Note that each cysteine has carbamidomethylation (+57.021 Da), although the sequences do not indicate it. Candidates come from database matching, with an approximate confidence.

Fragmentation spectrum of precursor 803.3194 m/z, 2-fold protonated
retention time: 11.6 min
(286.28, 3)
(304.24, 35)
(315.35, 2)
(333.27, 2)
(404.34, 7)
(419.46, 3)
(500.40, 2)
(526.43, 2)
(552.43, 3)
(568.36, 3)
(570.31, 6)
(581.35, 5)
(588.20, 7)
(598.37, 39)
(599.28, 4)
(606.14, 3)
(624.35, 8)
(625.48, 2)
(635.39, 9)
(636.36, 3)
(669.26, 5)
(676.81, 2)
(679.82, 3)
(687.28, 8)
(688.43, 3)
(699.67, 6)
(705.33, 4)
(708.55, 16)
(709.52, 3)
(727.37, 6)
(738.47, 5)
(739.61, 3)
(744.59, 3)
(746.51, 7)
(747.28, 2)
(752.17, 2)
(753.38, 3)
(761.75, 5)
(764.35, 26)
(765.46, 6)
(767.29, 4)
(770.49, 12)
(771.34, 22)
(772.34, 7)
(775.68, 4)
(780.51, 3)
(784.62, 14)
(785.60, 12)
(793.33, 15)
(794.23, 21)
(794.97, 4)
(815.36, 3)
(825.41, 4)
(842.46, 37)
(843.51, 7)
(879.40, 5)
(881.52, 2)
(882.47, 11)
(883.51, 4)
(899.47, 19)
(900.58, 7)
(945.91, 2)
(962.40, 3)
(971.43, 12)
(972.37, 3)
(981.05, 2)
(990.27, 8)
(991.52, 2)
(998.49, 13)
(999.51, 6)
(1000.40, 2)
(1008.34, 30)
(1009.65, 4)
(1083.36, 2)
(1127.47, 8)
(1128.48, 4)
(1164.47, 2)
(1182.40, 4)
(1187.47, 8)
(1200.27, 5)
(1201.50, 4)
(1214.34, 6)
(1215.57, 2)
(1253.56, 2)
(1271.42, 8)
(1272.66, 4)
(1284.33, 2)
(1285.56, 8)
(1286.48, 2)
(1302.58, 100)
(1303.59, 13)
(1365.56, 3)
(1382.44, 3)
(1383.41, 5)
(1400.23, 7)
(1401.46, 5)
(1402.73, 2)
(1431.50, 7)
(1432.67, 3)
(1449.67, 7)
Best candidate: RYYDEDESEDER (99%)
Monoisotopic mass: 1604.6227 Da
Precursor error: +1.0 ppm
Intensity explained: 50%
Taxon: Acetobacterium wieringae
Observed mass: 1604.624 Da
Assigned peaks:
y2-H2O	286.28
y2	304.24
a4	570.31
b4-NH3	581.35
b4	598.37
b4 13C	599.28
y5	635.39
y5 13C	636.36
b5	727.37
y6	764.35
y6 13C	765.46
precursor-H2O²⁺	794.23
b6-NH3	825.41
b6	842.46
b6 13C	843.51
y7	879.40
b7	971.43
b7 13C	972.37
y8-NH3	991.52
y8	1008.34
b9	1187.47
b10-NH3	1285.56
b10	1302.58
b10 13C	1303.59
y11	1449.67

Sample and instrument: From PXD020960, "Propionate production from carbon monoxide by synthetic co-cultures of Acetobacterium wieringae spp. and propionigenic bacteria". Species in the dataset: Acetobacterium wieringae and Anaerotignum neopropionicum DSM 3847. The sample: strain: Acetobacterium wieringae strain JM + Anaerotignum neopropionicum DSM 3847; material: cell pellet; treatment: carbon monoxide with 20 mM acetate; medium: basal medium with 1 mM formate, 0.1 g/L yeast extract, 20 mM acetate, CO/N2/CO2 (50:30:20) headspace; time: day 4; extract: SDS lysate, in-gel trypsin digest; fraction: gel slice 2. Digestion protease: trypsin. Fragmentation: CID; instrument: LTQ Orbitrap. MS2 resolution: low (0.5 m/z tolerance).